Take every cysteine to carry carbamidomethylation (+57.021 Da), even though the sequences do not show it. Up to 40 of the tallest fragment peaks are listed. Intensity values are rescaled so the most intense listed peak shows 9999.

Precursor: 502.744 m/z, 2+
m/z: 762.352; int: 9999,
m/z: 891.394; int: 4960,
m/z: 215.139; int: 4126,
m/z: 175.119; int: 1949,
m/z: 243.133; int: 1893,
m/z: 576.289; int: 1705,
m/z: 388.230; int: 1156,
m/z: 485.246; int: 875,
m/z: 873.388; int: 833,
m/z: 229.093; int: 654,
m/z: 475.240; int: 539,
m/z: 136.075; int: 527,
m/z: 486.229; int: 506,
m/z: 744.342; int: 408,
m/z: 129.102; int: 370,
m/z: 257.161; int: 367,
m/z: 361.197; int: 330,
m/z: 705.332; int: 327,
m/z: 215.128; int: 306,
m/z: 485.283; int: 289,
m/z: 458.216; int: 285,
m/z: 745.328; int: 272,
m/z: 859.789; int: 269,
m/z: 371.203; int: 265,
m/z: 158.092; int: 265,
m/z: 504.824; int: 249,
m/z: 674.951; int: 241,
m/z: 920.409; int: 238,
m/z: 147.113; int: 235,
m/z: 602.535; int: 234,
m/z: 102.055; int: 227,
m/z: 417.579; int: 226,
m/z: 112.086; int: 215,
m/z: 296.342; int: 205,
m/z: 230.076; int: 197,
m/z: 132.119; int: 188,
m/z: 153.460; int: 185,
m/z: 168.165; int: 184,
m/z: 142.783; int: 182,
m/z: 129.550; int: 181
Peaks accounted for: 102.055: E immonium, 112.086: R-NH3 immonium, 158.092: y1-NH3, 175.119: y1, 215.139: a2, 243.133: b2, 361.197: y2, 458.216: y3-NH3, 475.240: y3, 576.289: y4, 705.332: y5, 744.342: y6-H2O, 745.328: y6-NH3, 762.352: y6, 873.388: y7-H2O, 891.394: y7
Peptide call: IEGETNWR
P(correct): 99%
Mods: none
Matched intensity: 77%
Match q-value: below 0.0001
Source protein: VWFA domain-containing protein (Fjoh_2058, A5FI82)
Protein positions: 832-839
Neutral mass: 1003.473 Da

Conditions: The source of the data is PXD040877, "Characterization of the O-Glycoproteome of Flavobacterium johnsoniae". Species sampled: Flavobacterium johnsoniae UW101. Experimental condition: strain: UW101; extract: SDS-PAGE gel bands, trypsin digest. The peptides come from proteins digested with trypsin. The data come from Orbitrap Fusion Lumos.